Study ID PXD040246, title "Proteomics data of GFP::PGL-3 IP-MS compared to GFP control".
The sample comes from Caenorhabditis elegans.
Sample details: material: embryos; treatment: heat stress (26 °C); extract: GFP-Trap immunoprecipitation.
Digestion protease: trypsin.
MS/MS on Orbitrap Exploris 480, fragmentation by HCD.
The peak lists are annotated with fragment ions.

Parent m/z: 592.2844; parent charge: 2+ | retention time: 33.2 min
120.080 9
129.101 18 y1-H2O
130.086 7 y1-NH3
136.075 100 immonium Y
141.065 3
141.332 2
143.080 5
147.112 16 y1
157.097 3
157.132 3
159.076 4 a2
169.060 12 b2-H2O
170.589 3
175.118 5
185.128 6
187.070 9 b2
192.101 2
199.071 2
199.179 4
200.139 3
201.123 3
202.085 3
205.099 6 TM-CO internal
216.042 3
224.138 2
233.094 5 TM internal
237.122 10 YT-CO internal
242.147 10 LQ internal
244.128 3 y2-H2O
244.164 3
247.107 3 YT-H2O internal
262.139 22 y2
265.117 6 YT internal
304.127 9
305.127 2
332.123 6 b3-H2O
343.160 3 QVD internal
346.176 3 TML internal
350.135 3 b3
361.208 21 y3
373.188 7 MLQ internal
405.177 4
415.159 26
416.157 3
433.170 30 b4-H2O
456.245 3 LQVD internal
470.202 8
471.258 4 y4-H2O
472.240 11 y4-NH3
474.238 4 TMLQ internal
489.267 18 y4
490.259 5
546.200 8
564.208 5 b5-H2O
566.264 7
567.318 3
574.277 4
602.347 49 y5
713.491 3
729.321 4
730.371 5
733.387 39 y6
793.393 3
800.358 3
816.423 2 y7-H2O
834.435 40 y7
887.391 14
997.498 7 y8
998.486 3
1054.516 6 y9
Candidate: EGYTMLQVDK
Estimated probability: 0.99
Mods: none | Molecular formula: C51H82N12O18S | Theoretical neutral mass: 1182.5591 Da | Precursor error: -4.1 ppm | Share of listed intensity explained: 74% | Bond coverage: 9 of 9 | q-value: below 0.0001 | Protein match: ATP-dependent RNA helicase glh-4 (glh-4, O76743) | Residues: 948-957 | Organism: Caenorhabditis elegans